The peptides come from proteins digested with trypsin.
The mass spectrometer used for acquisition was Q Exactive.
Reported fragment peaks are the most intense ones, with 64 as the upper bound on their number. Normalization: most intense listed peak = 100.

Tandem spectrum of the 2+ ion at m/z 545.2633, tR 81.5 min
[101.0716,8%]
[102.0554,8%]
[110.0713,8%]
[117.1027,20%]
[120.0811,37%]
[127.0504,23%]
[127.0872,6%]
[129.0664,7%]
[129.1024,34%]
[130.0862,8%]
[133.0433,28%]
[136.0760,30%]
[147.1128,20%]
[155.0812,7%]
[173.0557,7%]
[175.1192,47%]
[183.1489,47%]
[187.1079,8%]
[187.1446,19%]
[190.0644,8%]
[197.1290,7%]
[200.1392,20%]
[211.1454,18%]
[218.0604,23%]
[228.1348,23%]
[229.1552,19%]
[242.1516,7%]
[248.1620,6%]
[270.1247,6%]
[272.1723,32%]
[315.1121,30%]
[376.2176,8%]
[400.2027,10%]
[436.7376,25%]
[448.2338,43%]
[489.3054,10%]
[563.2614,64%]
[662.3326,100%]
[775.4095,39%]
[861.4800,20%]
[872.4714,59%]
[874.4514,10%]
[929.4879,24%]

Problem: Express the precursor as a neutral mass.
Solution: 1088.512 Da, from (m/z − 1.00728) × 2.

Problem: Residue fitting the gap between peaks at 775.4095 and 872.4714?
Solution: The residue mass of proline (P) is 97.0528, which matches the gap of 97.0619.

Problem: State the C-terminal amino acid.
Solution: Arginine, R.

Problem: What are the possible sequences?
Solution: C[+57.0215]GPLVDLC[+57.0215]R
Reliability: 99%

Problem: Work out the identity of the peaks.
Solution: 127.0872 = int GP-CO | 133.0433 = a1 | 155.0812 = int GP | 175.1192 = y1 | 183.1489 = int PL-CO | 190.0644 = a2 | 211.1454 = int PL | 218.0604 = b2 | 315.1121 = b3 | 436.7376 = y7++ | 448.2338 = y3 | 563.2614 = y4 | 662.3326 = y5 | 775.4095 = y6 | 872.4714 = y7 | 929.4879 = y8

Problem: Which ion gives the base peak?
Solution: The identity of the m/z 662.3326 peak is y5: the last 5 residues (VDLCR), charge 1+.

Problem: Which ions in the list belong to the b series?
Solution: b2 and b3.

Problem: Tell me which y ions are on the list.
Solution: y1, y3, y4, y5, y6, y7 and y8.